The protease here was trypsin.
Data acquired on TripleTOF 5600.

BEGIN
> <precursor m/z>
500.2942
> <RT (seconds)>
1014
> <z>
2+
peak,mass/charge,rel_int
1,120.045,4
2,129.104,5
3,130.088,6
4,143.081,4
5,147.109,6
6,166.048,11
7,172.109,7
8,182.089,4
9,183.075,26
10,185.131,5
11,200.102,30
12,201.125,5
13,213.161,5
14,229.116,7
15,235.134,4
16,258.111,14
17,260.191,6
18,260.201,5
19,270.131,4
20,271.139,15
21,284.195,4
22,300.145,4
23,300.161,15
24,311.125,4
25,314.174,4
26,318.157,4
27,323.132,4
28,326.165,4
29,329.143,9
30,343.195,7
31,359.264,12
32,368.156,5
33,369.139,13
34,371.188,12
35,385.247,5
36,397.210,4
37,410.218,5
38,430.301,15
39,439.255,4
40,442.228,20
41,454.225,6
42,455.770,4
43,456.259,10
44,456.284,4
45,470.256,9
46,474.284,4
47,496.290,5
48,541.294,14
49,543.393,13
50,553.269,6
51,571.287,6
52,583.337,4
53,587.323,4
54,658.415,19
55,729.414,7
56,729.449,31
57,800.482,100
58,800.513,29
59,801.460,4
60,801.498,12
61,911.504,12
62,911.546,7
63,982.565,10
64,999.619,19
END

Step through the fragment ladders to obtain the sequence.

Precursor neutral mass is 998.574 Da (m/z 500.2942, charge state 2+).

y ions read from the C-terminal end; the starting point is water plus a proton (19.018):
y1 147.109: +128.091 = K
y2 260.201: +113.092 = L/I
y3 359.264: +99.063 = V
y4 430.301: +71.037 = A
y5 543.393: +113.092 = L/I
y6 658.415: +115.022 = D
y7 729.449: +71.034 = A
y8 800.482: +71.033 = A
Difference between MH+ and the last y ion: 199.10 = possibly A + Q

b ladder (N-terminus first), start = proton (1.007):
b2 200.102: +199.095 = possibly A + Q
b3 271.139: +71.037 = A

That gives [gap 199.095]AADLAVLK; these steps do not settle the rest. L = Leu or Ile.

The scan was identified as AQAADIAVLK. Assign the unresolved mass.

199.095 Da is AQ, whose residues add up to 199.096.
The whole peptide comes to 998.576 Da, against 998.574 measured.

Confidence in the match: high, 99%
Fragment matches: y8 = 800.482 | y7 = 729.449 | b2 = 200.102 | b2-NH3 = 183.075 | y6 = 658.415 | b3 = 271.139 | y4 = 430.301 | AAD internal = 258.111 | y5 = 543.393 | y9-NH3 = 911.504 | AADI internal = 371.188 | y3 = 359.264 | y8+i = 801.498 | y9-NH3(2+) = 456.259 | a2 = 172.109 | DI internal = 229.116 | b6-NH3 = 553.269 | y1-NH3 = 130.088 | y1 = 147.109 | VL internal = 213.161 | y2 = 260.201 | y1-H2O = 129.104 | DI-CO internal = 201.125 | IA internal = 185.131 | AA internal = 143.081 | IAV internal = 284.195 | y9-H2O(2+) = 455.770 | b2-H2O = 182.089